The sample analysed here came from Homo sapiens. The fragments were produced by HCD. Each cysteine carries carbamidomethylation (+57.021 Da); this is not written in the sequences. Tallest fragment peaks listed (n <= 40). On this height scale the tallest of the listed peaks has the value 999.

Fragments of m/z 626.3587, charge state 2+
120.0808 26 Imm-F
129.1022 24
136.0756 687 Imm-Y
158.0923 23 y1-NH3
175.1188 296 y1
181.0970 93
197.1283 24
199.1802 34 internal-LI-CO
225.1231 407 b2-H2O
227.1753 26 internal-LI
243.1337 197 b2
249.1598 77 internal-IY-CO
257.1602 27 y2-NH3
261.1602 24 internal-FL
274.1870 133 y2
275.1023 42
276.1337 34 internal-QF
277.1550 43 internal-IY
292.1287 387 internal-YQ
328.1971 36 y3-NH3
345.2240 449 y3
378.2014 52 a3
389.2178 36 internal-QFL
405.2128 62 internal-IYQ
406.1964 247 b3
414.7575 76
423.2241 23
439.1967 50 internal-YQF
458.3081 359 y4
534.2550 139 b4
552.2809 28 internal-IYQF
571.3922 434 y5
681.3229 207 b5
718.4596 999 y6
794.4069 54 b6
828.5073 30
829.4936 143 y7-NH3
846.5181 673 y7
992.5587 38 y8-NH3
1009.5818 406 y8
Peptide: [+42.0106]-SIYQFLIAVR (almost certain)
Mods: acetylation on the N-terminus | Elemental formula: C60H94N14O15 | Error: +0.4 ppm | Cleavages seen: 8 of 9 | Taxon: Homo sapiens | Observed mass: 1250.703 Da | Residues the ladder does not order: S1-I2